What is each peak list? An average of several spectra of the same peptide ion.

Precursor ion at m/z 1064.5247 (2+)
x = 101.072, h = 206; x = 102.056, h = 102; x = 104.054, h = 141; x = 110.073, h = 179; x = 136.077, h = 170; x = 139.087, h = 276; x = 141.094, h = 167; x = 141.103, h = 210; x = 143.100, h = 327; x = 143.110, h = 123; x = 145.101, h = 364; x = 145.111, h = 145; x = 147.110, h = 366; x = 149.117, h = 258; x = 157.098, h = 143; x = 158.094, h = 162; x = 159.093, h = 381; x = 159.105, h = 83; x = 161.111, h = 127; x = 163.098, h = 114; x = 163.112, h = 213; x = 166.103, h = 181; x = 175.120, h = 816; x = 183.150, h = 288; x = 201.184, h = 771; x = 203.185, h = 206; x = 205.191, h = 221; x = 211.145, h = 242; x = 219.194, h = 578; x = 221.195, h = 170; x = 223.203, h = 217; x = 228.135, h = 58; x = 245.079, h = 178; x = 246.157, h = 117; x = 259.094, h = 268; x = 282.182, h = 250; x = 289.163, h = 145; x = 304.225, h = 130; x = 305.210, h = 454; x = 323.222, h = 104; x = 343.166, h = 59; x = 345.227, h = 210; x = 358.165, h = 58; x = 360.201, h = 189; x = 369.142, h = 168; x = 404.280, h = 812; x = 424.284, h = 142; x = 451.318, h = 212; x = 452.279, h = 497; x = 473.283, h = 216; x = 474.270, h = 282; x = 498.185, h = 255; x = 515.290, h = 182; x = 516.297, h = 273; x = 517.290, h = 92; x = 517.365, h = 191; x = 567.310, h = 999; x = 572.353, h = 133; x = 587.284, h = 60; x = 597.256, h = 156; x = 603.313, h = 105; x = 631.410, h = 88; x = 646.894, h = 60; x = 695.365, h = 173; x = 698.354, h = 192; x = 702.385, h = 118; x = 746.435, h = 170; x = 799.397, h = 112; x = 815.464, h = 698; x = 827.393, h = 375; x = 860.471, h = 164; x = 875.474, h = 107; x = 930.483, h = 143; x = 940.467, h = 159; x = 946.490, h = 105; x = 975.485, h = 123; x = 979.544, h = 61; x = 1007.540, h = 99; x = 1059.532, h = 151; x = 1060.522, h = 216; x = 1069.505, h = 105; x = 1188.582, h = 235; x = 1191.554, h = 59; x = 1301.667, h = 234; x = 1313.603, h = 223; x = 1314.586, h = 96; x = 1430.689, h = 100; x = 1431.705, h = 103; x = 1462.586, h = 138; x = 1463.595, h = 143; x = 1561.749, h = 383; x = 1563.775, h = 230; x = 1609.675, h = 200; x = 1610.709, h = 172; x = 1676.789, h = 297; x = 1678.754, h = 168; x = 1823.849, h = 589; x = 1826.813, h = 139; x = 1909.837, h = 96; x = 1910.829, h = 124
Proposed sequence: (+304.21)-FDMEIEEDLVEEVAR (0.99)
Mods: an iTRAQ 8-plex tag on the N-terminus | Chemical formula: C85[13C]7H146N21[15N]O33S | Matched intensity: 35% | Cleavages seen: 14 of 14 | Species: Escherichia coli | Order not shown by the fragments: none
Marked peaks: y1 175.120 | y2 246.157 | y3 345.227 | y4 474.270 | y5 603.313 | y6 702.385 | y7 815.464 | y8 930.483 | y9 1059.532 | y10 1188.582 | y11 1301.667 | y12 1430.689 | y13 1561.749 | y14 1676.789 | b1 452.279 | b2 567.310 | b3 698.354 | b4 827.393 | b5 940.467 | b6 1069.505 | b8 1313.603 | y1-NH3 158.094 | a1 424.284 | a4 799.397 | int(EDL) 358.165 | imm(E) 102.056 | imm(M) 104.054 | cleaved tag 305.210 | b8 iso1 1314.586 | y12 iso1 1431.705

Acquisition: Sample origin: Escherichia coli. Peptide fragmentation: HCD.